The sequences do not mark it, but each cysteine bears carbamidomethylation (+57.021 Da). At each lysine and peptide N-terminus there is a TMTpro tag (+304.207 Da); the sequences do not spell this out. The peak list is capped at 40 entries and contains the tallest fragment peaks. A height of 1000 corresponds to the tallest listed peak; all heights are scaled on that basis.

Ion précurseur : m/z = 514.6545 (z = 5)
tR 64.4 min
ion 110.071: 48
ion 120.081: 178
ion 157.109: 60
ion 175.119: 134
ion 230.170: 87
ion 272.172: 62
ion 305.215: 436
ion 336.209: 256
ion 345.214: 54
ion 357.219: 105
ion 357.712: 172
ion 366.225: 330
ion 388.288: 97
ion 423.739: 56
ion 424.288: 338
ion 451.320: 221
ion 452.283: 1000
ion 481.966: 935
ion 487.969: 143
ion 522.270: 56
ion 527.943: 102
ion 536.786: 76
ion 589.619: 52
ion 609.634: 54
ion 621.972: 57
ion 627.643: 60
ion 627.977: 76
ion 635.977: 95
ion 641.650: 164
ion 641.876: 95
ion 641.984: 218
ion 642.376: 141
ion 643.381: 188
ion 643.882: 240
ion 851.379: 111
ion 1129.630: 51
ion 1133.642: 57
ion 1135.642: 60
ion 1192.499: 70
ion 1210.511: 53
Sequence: FPPEDFRHS(ph)PEDFRRPR
Estimated confidence: 0.90
Runners-up: -
PTMs: phosphorylation on S9 | Calculated monoisotopic mass: 2568.2348 Da | Precursor error: +0.5 ppm | Bonds covered: 6 of 16 | Source protein: RNA-binding protein 12B (RBM12B, Q8IXT5) | Residues: 567-583 | Precursor neutral mass: 2568.236 Da | Order not shown by the fragments: P2-S9, P10-E11, F13-R15
Matched peaks:
110.071	imm H
120.081	imm F
157.109	y1-H2O
175.119	y1
272.172	y2
305.215	tag ion
357.712	y5-NH3^2
366.225	y5^2
423.739	y6^2
424.288	a1
452.283	b1
536.786	y8^2

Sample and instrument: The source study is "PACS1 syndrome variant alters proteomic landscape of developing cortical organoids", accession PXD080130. The sample originates from Homo sapiens. Sample details: material: cortical organoids. Peptides were produced with trypsin as the protease. The fragmentation method was HCD, and the measurements were made on Orbitrap Fusion Lumos.